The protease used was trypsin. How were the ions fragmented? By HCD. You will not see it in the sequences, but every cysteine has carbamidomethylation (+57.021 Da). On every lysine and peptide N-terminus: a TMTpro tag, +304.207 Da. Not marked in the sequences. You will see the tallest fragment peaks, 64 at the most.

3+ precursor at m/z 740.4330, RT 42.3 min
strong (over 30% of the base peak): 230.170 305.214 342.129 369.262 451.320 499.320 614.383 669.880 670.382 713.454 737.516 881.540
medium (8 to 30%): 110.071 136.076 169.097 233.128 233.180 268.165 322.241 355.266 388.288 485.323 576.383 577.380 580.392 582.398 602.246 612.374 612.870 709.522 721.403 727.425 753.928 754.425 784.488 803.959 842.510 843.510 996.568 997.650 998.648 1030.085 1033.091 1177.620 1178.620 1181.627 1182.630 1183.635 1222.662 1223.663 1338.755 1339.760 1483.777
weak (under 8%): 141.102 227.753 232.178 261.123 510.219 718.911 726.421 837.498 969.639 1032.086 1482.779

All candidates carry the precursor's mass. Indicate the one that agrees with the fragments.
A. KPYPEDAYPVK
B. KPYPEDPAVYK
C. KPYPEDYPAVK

KPYPEDPAVYK, choice B. Match counts for b and y ions: 12 for A, 14 for B and 12 for C.

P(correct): 0.99
Fragment ions:
imm(Y)	136.08
int PA-CO	141.10
int PA	169.10
int PY-CO	233.13
int PY	261.12
int PAV	268.17
whole tag	305.21
int PED	342.13
b1 2+	369.26
y1	451.32
b3 2+	499.32
int PEDPA	510.22
int PYPED	602.25
y2	614.38
b6 2+	669.88
b6 2+ 13C	670.38
a1	709.52
y3	713.45
b1	737.52
b8 2+	753.93
b8 2+ 13C	754.43
y4	784.49
y5	881.54
a3	969.64
y6	996.57
y8	1222.66
y8 13C	1223.66
b6	1338.76
y10	1482.78